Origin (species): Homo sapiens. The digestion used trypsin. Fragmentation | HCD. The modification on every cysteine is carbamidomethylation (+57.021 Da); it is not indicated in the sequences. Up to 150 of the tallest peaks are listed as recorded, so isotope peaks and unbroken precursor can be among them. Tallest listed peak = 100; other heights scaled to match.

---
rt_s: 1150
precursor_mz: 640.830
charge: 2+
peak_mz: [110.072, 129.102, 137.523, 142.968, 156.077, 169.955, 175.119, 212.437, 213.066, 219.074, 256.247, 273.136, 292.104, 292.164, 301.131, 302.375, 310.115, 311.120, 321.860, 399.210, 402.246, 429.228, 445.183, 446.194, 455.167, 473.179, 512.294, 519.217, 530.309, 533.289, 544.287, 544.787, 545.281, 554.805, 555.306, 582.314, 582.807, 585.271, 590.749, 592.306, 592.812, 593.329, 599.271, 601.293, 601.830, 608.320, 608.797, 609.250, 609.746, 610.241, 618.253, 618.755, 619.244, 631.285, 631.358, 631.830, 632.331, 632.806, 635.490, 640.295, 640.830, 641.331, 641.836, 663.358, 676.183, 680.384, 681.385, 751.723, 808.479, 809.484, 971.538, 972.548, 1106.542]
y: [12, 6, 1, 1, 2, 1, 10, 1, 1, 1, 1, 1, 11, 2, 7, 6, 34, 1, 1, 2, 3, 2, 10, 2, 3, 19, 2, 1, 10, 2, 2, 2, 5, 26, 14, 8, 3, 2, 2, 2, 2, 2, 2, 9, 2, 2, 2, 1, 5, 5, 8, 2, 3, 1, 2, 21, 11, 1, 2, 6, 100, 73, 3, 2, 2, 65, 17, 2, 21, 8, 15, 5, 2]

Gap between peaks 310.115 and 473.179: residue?
Gap 163.064: tyrosine (Y), residue mass 163.063.

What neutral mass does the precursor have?
With 1.00728 as the proton mass, (m/z − 1.00728) × 2 = 1279.645 Da.

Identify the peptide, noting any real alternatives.
GDHYKPAISHR, 0.99

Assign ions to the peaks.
{"640.830": "precursor++", "641.331": "precursor++ isotope", "680.384": "y6", "310.115": "b3", "554.805": "y9++", "808.479": "y7", "473.179": "b4", "681.385": "y6 isotope", "971.538": "y8", "555.306": "y9++ isotope", "110.072": "imm H", "292.104": "b3-H2O", "175.119": "y1", "445.183": "a4", "809.484": "y7 isotope", "301.131": "internal HY", "972.548": "y8 isotope", "455.167": "b4-H2O", "641.836": "precursor++ 2nd isotope", "292.164": "internal YK", "399.210": "y3", "429.228": "internal HYK", "663.358": "y6-NH3", "1106.542": "b10", "512.294": "y4", "273.136": "internal HY-CO", "311.120": "b3 isotope"}

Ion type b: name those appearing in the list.
b3, b4 and b10.

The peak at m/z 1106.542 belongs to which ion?
Ion b10 is the peak at m/z 1106.542: the first 10 residues (GDHYKPAISH), charge 1+.

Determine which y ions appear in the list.
y1, y3, y4, y6, y7, y8 and y9.

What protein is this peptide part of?
Bone morphogenetic protein receptor type-2 (BMPR2, Q13873), residues 322 to 332.